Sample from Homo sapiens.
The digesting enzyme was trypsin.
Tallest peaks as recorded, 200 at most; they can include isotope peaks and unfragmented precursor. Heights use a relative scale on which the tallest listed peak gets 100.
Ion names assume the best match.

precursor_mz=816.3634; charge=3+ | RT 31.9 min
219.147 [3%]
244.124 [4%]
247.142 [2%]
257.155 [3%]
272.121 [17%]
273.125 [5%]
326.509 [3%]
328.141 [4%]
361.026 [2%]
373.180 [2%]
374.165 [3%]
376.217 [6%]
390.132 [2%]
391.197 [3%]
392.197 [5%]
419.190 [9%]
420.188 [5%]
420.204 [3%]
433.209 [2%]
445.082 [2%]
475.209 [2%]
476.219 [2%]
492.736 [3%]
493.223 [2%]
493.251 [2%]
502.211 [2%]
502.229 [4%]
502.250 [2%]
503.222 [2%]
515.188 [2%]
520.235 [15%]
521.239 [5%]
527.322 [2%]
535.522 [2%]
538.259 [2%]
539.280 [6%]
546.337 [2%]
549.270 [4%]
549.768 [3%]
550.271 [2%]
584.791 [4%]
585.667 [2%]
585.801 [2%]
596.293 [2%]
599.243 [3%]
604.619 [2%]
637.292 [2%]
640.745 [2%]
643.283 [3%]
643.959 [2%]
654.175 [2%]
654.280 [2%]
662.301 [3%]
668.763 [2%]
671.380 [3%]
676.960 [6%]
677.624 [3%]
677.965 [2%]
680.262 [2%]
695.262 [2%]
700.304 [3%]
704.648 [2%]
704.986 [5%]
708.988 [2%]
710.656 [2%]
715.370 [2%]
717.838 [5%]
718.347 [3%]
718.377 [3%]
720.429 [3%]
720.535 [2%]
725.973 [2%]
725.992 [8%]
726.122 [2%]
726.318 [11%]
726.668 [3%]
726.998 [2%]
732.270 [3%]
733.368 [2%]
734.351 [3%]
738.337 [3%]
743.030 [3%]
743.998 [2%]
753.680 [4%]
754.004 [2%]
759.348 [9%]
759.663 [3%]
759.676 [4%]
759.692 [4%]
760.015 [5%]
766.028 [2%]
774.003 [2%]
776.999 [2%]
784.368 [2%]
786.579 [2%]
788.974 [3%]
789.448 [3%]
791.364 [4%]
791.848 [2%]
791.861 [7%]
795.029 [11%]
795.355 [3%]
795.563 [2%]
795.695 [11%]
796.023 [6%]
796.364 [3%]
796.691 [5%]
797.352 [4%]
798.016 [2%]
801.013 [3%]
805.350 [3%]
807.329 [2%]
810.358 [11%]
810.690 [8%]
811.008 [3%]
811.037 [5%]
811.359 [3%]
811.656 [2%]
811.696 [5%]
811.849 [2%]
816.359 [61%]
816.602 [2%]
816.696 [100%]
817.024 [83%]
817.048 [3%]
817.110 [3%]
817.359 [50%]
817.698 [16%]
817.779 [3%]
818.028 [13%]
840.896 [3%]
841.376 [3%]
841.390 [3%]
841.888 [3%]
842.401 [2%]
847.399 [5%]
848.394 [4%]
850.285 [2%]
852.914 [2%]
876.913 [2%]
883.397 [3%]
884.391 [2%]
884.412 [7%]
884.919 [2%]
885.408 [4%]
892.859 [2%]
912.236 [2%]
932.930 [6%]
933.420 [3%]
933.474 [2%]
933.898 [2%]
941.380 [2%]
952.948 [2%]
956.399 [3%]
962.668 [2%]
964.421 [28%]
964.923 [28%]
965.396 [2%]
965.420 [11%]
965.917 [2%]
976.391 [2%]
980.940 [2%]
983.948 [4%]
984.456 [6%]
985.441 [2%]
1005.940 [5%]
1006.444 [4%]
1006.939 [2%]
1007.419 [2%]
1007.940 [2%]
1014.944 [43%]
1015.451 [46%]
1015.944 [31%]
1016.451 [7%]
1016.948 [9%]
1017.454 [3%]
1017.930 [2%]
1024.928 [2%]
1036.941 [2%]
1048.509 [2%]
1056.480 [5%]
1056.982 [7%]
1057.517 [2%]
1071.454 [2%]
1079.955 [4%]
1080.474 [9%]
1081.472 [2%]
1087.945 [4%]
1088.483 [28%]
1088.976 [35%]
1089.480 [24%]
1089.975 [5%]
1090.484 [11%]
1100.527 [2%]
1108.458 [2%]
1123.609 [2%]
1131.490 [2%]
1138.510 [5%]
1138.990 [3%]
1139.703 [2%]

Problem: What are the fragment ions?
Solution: 376.217 y3 +TQK, 539.280 y4 +Y, 733.368 y5 +H(cam), 847.399 y6 +N, 984.456 y7 +H, 492.736 y7 2+, 549.270 y8 2+ +L, 584.791 y9 2+ +A, 717.838 y11 2+ +HE, 791.364 y12 2+ +M(ox), 840.896 y13 2+ +V, 884.412 y14 2+ +S, 964.421 y15 2+ +C(cam), 1014.944 y16 2+ +T, 1088.483 y17 2+ +F, 725.992 y17 3+, 797.352 y19 3+ +DV, 272.121 b3 +GDV, 419.190 b4 +F, 520.235 b5 +T, 680.262 b6 +C(cam), 1005.940 y16-H2O 2+, 1056.480 y17-CH4SO 2+, 1079.955 y17-NH3 2+, 502.229 b5-H2O, 791.848 b14-H2O 2+, 244.124 a3, 391.197 a4, 795.029 p-CH4SO 3+, 810.358 p-H2O 3+, 816.359 p 3+, 219.147 VF-CO internal, 247.142 VF internal, 273.125 b3 iso1, 521.239 b5 iso1, 549.768 y8 2+ iso1, 550.271 y8 2+ iso2, 810.690 p-H2O 3+ iso1, 816.696 p 3+ iso1, 817.024 p 3+ iso2, 817.359 p 3+ iso3, 841.390 y13 2+ iso1, 841.888 y13 2+ iso2, 884.919 y14 2+ iso1, 964.923 y15 2+ iso1, 965.420 y15 2+ iso2, 965.917 y15 2+ iso3, 1006.444 y16-H2O 2+ iso1, 1006.939 y16-H2O 2+ iso2, 1015.451 y16 2+ iso1, 1015.944 y16 2+ iso2, 1016.451 y16 2+ iso3, 1056.982 y17-CH4SO 2+ iso1, 1088.976 y17 2+ iso1, 1089.480 y17 2+ iso2, 1089.975 y17 2+ iso3

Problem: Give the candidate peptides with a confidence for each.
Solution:
1. GDVFTC(cam)SVM(ox)HEALHNH(cam)YTQK | 0.85